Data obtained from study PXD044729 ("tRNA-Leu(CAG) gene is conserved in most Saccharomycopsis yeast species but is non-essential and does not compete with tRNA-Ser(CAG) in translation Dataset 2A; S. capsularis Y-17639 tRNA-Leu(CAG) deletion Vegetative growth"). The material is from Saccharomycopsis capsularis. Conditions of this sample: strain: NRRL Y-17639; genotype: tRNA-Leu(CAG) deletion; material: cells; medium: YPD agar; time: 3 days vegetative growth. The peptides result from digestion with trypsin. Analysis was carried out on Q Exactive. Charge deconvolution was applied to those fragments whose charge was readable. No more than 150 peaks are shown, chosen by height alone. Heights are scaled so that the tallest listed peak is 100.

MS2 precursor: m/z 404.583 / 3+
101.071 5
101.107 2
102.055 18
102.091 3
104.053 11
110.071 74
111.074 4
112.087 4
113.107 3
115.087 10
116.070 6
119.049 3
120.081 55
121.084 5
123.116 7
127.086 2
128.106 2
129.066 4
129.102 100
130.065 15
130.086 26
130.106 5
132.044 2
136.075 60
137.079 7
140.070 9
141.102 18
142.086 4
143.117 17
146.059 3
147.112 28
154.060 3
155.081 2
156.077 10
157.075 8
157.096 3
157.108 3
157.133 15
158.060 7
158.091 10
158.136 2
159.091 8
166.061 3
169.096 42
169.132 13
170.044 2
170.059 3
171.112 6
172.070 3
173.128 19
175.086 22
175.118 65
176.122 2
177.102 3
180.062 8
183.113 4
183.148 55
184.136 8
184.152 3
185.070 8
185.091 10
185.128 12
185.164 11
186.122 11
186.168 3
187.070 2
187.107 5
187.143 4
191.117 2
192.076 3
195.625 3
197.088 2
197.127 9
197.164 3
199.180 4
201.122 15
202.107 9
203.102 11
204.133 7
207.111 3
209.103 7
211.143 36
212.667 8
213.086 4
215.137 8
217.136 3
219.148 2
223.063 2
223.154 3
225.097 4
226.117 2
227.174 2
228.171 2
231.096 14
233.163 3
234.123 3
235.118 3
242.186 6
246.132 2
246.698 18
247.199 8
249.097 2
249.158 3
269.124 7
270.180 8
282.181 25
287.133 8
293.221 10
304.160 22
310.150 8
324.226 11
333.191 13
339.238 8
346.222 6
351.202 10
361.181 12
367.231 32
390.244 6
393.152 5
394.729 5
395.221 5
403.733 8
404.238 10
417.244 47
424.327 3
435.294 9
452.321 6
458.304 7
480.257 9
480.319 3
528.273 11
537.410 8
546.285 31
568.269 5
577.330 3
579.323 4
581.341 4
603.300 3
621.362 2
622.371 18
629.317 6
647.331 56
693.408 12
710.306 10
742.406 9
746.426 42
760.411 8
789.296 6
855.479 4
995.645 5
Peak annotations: 175.118 y1, 304.160 y2, 417.244 y3, 546.285 y4, 647.331 y5, 760.411 y6, 242.186 b2, 339.238 b3, 452.321 b4, 157.108 y1-H2O, 158.091 y1-NH3, 287.133 y2-NH3, 528.273 y4-H2O, 629.317 y5-H2O, 742.406 y6-H2O, 435.294 b4-NH3, 424.327 a4, 324.226 int(PII), 101.107 imm(K), 102.055 imm(E), 112.087 imm(R-NH3), 176.122 y1 13C
Best hit: LKPIITEIER - confident, 99%
Mods: none
Molecular formula: C55H98N14O16
Theoretical neutral mass: 1210.7285 Da
Explained intensity: 21%
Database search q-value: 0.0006
Order taken from the database: L1-K2